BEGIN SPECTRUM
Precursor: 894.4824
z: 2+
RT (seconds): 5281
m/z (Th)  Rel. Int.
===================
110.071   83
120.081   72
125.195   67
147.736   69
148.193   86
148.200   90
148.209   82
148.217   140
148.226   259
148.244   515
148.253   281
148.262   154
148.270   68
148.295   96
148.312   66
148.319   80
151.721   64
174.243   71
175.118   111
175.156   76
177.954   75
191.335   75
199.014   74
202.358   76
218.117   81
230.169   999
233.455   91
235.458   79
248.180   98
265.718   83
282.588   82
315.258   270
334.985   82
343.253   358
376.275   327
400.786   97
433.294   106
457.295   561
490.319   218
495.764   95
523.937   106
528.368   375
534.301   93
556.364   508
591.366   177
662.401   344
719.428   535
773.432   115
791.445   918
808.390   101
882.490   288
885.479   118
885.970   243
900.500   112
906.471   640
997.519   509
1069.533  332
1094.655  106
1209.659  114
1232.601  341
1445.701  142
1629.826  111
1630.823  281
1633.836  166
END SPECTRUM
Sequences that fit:
1. (tmt)-INVYYN(deam)EATGGK(tmt), probability 0.99
Mods: a TMT 6/10/11-plex tag on the N-terminus, deamidation on N6 and a TMT 6/10/11-plex tag on K12 | Molecular formula: C75[13C]8H128N16[15N]2O25 | Calculated monoisotopic mass: 1786.9507 Da | Error: -0.3 ppm | Cleavages seen: 11 of 11 | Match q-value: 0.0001 | Protein's organism: Felis catus
Marked peaks: 376.28 -> y1 +K(tmt) | 433.29 -> y2 +G | 490.32 -> y3 +G | 591.37 -> y4 +T | 662.40 -> y5 +A | 791.45 -> y6 +E | 906.47 -> y7 +N(deam) | 1069.53 -> y8 +Y | 1232.60 -> y9 +Y | 1445.70 -> y11 +NV | 343.25 -> b1 +(tmt)-I | 457.30 -> b2 +N | 556.36 -> b3 +V | 719.43 -> b4 +Y | 882.49 -> b5 +Y | 997.52 -> b6 +N(deam) | 773.43 -> y6-H2O | 315.26 -> a1 | 528.37 -> a3 | 885.48 -> p-H2O 2+ | 885.97 -> p-NH3 2+ | 230.17 -> cleaved tag

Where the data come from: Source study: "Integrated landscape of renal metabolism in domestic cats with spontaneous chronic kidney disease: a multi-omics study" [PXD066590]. Sample origin: Felis catus. Experimental condition: material: kidney cortex. Protease used: trypsin. Source instrument: Orbitrap Fusion Lumos.